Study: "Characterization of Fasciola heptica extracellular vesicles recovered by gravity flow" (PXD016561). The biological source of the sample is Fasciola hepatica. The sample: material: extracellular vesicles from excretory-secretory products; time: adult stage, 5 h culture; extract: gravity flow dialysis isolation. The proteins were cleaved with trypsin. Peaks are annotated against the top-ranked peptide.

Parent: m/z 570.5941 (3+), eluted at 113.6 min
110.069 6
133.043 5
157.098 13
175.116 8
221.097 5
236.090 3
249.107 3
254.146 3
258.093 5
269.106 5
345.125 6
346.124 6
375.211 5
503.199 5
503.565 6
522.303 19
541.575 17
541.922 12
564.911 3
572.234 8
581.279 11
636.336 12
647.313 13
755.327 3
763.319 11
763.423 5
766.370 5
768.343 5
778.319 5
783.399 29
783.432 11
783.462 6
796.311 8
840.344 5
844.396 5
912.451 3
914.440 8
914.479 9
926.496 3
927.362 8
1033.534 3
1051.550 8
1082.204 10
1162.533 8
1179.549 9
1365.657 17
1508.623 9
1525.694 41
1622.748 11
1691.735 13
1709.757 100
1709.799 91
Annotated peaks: 175.116 (y1), 522.303 (y4), 636.336 (y5), 783.399 (y6), 914.440 (y7), 1179.549 (y9), 1365.657 (y10), 1525.694 (y11), 1622.748 (y12), 345.125 (b3), 796.311 (b6), 927.362 (b7), 768.343 (b12^2), 1162.533 (y9-NH3), 581.279 (y9-H2O^2), 778.319 (b6-H2O), 157.098 (a2), 564.911 (parent-NH3^3), 1709.757 (parent), 110.069 (imm. H), 133.043 (imm. C(cam))
Best hit: SPC[Carbamidomethyl]WQHMFNFSIR
Probability correct: 99%
Formula: C77H108N22O19S2
Theoretical neutral mass: 1708.7603 Da
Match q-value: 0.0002
Stretches of unproven order: Q5-H6, F10-I12